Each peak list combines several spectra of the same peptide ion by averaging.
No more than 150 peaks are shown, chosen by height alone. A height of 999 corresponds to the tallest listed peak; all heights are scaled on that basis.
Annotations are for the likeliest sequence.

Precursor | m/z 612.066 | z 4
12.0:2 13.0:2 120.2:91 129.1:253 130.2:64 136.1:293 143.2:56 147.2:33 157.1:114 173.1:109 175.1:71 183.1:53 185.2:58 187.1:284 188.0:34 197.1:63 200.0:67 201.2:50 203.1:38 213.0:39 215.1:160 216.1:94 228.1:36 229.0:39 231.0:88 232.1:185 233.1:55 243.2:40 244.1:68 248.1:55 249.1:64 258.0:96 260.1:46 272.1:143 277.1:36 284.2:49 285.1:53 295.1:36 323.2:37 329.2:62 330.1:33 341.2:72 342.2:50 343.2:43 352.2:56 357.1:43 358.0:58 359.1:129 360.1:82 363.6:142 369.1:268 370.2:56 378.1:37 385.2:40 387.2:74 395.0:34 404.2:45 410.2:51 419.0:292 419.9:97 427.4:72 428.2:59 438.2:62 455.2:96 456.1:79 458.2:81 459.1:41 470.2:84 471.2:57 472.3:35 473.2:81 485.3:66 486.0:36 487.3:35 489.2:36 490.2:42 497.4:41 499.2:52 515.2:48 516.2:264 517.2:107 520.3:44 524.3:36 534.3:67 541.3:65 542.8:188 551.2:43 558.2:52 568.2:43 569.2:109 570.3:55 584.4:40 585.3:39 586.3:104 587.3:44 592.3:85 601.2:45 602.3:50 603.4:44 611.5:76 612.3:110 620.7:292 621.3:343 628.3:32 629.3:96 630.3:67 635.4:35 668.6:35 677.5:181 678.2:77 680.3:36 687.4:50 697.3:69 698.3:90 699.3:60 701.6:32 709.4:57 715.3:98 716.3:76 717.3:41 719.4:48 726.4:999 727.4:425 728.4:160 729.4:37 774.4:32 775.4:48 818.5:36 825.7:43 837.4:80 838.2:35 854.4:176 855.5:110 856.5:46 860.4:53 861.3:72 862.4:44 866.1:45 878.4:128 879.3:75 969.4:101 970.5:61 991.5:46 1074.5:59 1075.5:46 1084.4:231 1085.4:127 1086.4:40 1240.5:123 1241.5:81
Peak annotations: 175.1 y1+ +R, 232.1 y2+ +G, 369.1 y3+ +H, 516.2 y4+ +F, 629.3 y5+ +L, 726.4 y6+ +P, 363.6 y6++, 854.4 y7+ +Q, 969.4 y8+ +D, 1084.4 y9+ +D, 542.8 y9++, 592.3 y10++ +V, 1240.5 y11+ +G, 677.5 y12++ +L, 258.0 b3+ +SGL, 359.1 b4+ +T, 473.2 b5+ +N, 586.3 b6+ +I, 715.3 b7+ +E, 878.4 b8+ +Y, 991.5 b9+ +L, 157.1 y1-H2O+, 215.1 y2-NH3+, 499.2 y4-NH3+, 837.4 y7-NH3+, 455.2 b5-H2O+, 568.2 b6-H2O+, 569.2 b6-NH3+, 697.3 b7-H2O+, 698.3 b7-NH3+, 861.3 b8-NH3+, 1074.5 b10-H2O+, 620.7 y11++ or y16+++, 136.1 imm Y, 370.2 y3+ 13C, 517.2 y4+ 13C, 570.3 b6-NH3+ 13C, 587.3 b6+ 13C, 727.4 y6+ 13C, 838.2 y7-NH3+ 13C, 855.5 y7+ 13C, 862.4 b8-NH3+ 13C, 879.3 b8+ 13C, 970.5 y8+ 13C, 1085.4 y9+ 13C, 1241.5 y11+ 13C
Rank 1: SGLTNIEYLTLGVDDQPLFHGR (99%)
Modifications: none; Theoretical neutral mass: 2444.2336 Da; Intensity explained: 50%; Bond coverage: 19 of 21; From protein: Beta-amylase (BMY1, P55005); Protein positions: 125-146; Residues the ladder does not order: S1-L3

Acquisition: The specimen is from Zea mays. Spectra were acquired by HCD fragmentation. Low-resolution MS/MS; allow 0.5 m/z on fragment masses.